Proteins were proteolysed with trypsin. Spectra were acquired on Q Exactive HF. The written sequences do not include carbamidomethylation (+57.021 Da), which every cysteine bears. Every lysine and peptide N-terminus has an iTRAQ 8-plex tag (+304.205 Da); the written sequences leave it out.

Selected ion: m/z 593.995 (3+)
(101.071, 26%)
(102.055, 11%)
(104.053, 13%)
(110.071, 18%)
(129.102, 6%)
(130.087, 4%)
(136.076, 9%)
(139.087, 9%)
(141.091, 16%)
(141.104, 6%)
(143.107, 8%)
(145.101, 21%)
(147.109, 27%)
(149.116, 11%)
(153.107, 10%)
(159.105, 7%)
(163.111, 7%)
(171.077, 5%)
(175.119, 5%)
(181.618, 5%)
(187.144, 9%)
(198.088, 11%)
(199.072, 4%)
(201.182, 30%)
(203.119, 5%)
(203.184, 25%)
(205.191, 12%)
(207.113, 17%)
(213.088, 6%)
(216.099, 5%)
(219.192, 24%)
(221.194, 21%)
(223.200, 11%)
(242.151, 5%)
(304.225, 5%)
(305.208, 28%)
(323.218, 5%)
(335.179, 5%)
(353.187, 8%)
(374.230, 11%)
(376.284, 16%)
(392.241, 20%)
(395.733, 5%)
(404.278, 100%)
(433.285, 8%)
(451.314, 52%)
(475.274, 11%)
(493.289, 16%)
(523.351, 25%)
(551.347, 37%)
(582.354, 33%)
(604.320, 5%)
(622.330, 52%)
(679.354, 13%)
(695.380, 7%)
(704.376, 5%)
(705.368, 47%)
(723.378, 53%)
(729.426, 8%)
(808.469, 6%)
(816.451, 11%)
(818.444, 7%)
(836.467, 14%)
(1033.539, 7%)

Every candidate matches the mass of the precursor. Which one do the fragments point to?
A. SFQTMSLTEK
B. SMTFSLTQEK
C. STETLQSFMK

The answer is C.

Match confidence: firm, 99%
Peaks accounted for: 101.071 (imm. Q), 102.055 (imm. E), 104.053 (imm. M), 305.208 (intact tag), 392.241 (b1), 451.314 (y1), 475.274 (b2-H2O), 493.289 (b2), 582.354 (y2), 604.320 (b3-H2O), 622.330 (b3), 695.380 (a4), 705.368 (b4-H2O), 723.378 (b4), 729.426 (y3), 808.469 (a5), 816.451 (y4), 818.444 (b5-H2O), 836.467 (b5), 1033.539 (b7-H2O)